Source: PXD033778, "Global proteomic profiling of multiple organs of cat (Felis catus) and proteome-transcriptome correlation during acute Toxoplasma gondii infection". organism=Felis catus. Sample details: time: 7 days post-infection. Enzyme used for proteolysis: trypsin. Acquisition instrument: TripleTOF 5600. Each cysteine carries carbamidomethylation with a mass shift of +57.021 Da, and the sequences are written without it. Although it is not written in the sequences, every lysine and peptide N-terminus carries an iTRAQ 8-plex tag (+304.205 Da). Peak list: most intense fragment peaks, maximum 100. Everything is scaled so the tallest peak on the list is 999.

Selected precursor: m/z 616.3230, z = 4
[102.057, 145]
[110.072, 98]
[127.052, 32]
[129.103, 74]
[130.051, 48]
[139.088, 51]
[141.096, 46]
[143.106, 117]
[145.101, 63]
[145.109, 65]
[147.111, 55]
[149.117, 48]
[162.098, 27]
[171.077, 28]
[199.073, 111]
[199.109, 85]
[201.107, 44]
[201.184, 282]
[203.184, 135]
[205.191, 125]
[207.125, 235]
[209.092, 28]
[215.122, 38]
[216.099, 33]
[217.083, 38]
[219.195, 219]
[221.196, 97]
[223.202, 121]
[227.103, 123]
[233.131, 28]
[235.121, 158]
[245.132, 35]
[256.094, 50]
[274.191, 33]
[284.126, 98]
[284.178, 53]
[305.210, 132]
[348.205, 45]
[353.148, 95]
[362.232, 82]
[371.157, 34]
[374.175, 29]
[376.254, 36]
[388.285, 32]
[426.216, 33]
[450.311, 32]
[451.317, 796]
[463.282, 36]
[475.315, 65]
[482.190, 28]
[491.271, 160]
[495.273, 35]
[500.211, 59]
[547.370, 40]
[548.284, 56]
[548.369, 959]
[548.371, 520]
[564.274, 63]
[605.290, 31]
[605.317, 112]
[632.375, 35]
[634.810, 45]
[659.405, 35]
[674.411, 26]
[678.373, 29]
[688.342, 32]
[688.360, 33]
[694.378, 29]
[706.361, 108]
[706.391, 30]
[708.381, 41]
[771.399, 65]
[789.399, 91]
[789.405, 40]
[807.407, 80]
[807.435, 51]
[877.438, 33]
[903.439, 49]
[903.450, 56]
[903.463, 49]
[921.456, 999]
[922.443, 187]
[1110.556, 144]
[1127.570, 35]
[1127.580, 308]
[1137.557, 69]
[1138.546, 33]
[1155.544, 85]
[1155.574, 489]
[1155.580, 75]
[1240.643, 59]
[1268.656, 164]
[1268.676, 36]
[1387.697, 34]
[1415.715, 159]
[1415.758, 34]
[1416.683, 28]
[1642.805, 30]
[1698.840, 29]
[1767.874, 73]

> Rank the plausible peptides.
GEGGTTNPHIFPEGSEPK
Conf.: firm, 99%
Could also be: none

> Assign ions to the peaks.
451.317 = y1, 548.371 = y2, 362.232 = b1, 491.271 = b2, 605.317 = b4, 706.361 = b5, 807.407 = b6, 921.456 = b7, 1155.574 = b9, 1268.656 = b10, 1415.715 = b11, 1698.840 = b14, 659.405 = y3-H2O, 688.360 = b5-H2O, 789.405 = b6-H2O, 903.450 = b7-H2O, 1137.557 = b9-H2O, 1138.546 = b9-NH3, 1767.874 = b15-H2O, 463.282 = a2, 678.373 = a5, 1127.570 = a9, 216.099 = internal GGT, 348.205 = internal PHI, 371.157 = internal PEGS, 495.273 = internal PHIF, 110.072 = imm. H, 305.210 = tag ion

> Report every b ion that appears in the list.
b1, b2, b4, b5, b6, b7, b9, b10, b11 and b14.

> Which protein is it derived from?
Ubiquitin thioesterase (OTUB1, A0ABI8AJF0), residues 249 to 266.

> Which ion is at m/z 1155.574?
At m/z 1155.574 the ion is b9, which denotes the first 9 residues (GEGGTTNPH), charge 1+.